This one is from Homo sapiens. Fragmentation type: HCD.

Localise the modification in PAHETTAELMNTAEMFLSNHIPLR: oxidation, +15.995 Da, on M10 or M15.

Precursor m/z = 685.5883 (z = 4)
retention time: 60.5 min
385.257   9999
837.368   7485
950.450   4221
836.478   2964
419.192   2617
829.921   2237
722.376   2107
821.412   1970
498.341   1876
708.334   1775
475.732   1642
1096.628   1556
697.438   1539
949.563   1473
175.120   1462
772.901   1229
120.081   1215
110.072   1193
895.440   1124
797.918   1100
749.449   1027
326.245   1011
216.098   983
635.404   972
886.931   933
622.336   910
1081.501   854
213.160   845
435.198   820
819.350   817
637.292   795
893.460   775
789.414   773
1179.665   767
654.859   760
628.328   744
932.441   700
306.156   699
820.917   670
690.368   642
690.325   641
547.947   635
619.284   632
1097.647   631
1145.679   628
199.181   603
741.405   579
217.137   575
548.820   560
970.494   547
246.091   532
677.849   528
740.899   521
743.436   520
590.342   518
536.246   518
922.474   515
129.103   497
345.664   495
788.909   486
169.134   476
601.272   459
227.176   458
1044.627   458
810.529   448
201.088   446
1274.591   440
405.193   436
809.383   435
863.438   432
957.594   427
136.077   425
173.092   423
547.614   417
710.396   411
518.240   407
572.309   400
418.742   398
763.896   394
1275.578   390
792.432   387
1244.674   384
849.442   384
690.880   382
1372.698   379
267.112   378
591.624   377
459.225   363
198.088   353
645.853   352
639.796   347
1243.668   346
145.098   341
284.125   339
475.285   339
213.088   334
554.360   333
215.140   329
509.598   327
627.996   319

M15 fits y12++ at 722.376, y13++ at 772.901 and y14++ at 829.921; the alternative, M10, fails to. The modification sits at M15, so the peptide is PAHETTAELMNTAEM(ox)FLSNHIPLR.

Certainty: 99%
Peak labels: [(385.257, "y3"), (837.368, "b8"), (950.450, "b9"), (836.478, "y7"), (419.192, "b8++"), (829.921, "y14++"), (722.376, "y12++"), (821.412, "y14-NH3++"), (498.341, "y4"), (708.334, "b7"), (475.732, "b9++"), (1096.628, "y9"), (949.563, "y8"), (175.120, "y1"), (772.901, "y13++"), (120.081, "immonium F"), (110.072, "immonium H"), (895.440, "y15++"), (797.918, "y14-CH4SO++"), (749.449, "y6"), (216.098, "NT internal"), (635.404, "y5"), (886.931, "y15-NH3++"), (622.336, "y10++"), (1081.501, "b10"), (435.198, "b4"), (637.292, "b6"), (1179.665, "y10-CH4SO"), (932.441, "b9-H2O"), (306.156, "b3"), (820.917, "y14-H2O++"), (690.325, "b7-H2O"), (619.284, "b6-H2O"), (741.405, "y13-CH4SO++ M+1"), (548.820, "y9++"), (246.091, "MN internal"), (677.849, "y11-H2O++"), (740.899, "y13-CH4SO++"), (536.246, "b5"), (345.664, "b7-H2O++"), (201.088, "AE internal"), (1274.591, "b23-NH3++"), (809.383, "a8"), (863.438, "y15-CH4SO++"), (173.092, "TA internal"), (518.240, "b5-H2O"), (418.742, "y7++"), (763.896, "y13-H2O++"), (1244.674, "y10 M+1"), (1372.698, "y11"), (267.112, "HE internal"), (198.088, "NT-H2O internal"), (639.796, "b12-H2O++"), (1243.668, "y10"), (145.098, "TA-CO internal"), (475.285, "y8++")]